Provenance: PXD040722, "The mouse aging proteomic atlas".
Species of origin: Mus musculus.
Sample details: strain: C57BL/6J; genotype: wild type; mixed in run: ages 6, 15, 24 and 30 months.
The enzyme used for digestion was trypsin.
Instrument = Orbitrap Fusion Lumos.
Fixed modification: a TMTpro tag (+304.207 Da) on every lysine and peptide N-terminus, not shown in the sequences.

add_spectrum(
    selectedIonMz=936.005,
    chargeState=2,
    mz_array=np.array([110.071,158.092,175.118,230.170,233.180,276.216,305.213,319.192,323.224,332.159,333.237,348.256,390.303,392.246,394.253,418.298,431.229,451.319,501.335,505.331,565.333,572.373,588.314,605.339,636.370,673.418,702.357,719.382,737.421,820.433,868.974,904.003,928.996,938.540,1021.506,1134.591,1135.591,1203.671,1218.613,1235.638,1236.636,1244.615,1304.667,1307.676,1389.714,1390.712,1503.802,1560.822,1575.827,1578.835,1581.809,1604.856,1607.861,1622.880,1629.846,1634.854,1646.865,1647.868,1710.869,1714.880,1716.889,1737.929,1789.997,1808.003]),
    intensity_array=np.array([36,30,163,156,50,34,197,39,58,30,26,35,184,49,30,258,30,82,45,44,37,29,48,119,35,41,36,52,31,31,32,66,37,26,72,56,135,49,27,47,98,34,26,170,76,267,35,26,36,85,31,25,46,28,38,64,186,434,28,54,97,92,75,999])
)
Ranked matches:
1. LM[Oxidation]ATLSNTNPSFVR [99%]
Mods: oxidation on M2
Chemical formula: C75[13C]7H136N20[15N]2O25S
Monoisotopic mass: 1869.9943 Da
Share of listed intensity explained: 33%
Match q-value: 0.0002
Protein match: Myosin-14 (Myh14, Q6URW6)
Measured neutral mass: 1869.995 Da
Interpreted peaks: y1-NH3 158.092; y1 175.118; cleaved tag 305.213; int(PSF) 332.159; a1 390.303; b1 418.298; int(PSFV) 431.229; b2-CH4SO 501.335; b2 565.333; b3-CH4SO 572.373; y5-NH3 588.314; y5 605.339; b3 636.370; b4-CH4SO 673.418; y6-NH3 702.357; y6 719.382; b4 737.421; y7 820.433; precursor-CH4SO²⁺ 904.003; y9 1021.506; y10 1134.591; b8-NH3 1135.591; y11-NH3 1218.613; y11 1235.638; y13-CH4SO 1389.714